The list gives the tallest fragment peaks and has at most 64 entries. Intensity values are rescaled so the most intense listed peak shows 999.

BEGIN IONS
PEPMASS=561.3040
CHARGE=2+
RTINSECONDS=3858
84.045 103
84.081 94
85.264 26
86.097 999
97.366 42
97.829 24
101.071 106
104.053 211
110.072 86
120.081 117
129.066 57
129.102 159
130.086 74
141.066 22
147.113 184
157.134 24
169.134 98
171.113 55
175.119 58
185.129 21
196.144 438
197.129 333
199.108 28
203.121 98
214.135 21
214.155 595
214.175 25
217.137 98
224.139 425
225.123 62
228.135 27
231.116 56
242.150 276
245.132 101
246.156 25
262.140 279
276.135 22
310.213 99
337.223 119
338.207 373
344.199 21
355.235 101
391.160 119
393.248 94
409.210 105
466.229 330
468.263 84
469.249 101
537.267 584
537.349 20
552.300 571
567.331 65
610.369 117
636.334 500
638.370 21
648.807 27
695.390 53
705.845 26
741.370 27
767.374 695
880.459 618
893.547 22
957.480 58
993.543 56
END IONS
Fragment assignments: 147.113 = y1, 262.140 = y2, 409.210 = y3, 466.229 = y4, 537.267 = y5, 636.334 = y6, 767.374 = y7, 880.459 = y8, 993.543 = y9, 242.150 = b2, 355.235 = b3, 129.102 = y1-H2O, 130.086 = y1-NH3, 224.139 = b2-H2O, 225.123 = b2-NH3, 337.223 = b3-H2O, 338.207 = b3-NH3, 468.263 = b4-H2O, 469.249 = b4-NH3, 567.331 = b5-H2O, 638.370 = b6-H2O, 695.390 = b7-H2O, 957.480 = b9-H2O, 101.071 = a1, 214.155 = a2, 552.300 = p-H2O^2, 129.066 = internal AG, 171.113 = internal VA, 203.121 = internal MV-CO, 217.137 = internal IM-CO, 228.135 = internal VAG, 231.116 = internal MV, 245.132 = internal IM, 276.135 = internal AGF, 344.199 = internal IMV, 391.160 = internal AGFD, 84.045 = immonium Q-NH3, 84.081 = immonium K-NH3, 86.097 = immonium L/I, 104.053 = immonium M, 120.081 = immonium F
Proposed peptides:
  QLIMVAGFDK	99%
Formula: C51H84N12O14S; Theoretical neutral mass: 1120.5951 Da; Error: -1.4 ppm; Bond coverage: 9 of 9; Measured neutral mass: 1120.593 Da; Stretches of unproven order: none

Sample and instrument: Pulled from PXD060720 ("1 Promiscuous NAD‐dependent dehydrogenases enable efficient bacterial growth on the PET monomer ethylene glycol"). The sample material stems from Paracoccus denitrificans SD1. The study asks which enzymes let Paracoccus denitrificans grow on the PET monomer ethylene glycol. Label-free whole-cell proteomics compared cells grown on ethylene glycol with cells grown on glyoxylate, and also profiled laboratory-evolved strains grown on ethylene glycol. Recorded for this sample: material: cells. Enzyme: trypsin. Tandem mass spectra were obtained on Orbitrap Exploris 480 by means of HCD fragmentation.